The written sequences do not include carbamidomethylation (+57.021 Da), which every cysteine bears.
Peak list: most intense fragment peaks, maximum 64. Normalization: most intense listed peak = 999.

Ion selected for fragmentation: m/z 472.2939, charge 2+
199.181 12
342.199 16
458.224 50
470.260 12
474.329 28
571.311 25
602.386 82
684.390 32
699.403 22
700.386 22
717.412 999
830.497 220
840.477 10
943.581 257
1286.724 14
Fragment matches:
ion	m/z
a2	199.181
b3	342.199
internal DQK[hydroxyisobutyryl]	458.224
b4	470.260
y3	474.329
internal IDQK[hydroxyisobutyryl]	571.311
y4	602.386
b5	684.390
y5-H2O	699.403
y5-NH3	700.386
y5	717.412
y6	830.497
precursor	943.581
Possible peptides: {"LIDQK[hydroxyisobutyryl]LK": "high, 85%"}
Modifications: hydroxyisobutyrylation on K5 | Error: -1.8 ppm | Explained intensity: 99% | Backbone bonds with an ion: 5 of 6 | Precursor neutral mass: 942.573 Da

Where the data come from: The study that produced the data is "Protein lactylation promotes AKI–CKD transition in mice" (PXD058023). The sample derives from Mus musculus. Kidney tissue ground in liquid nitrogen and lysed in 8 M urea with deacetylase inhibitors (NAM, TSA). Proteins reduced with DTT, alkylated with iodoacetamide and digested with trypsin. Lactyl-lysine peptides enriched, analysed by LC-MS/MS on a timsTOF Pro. The sample: material: kidney. Proteolysis: trypsin. Spectrometer: timsTOF Pro. Charge deconvolution was applied to those fragments whose charge was readable.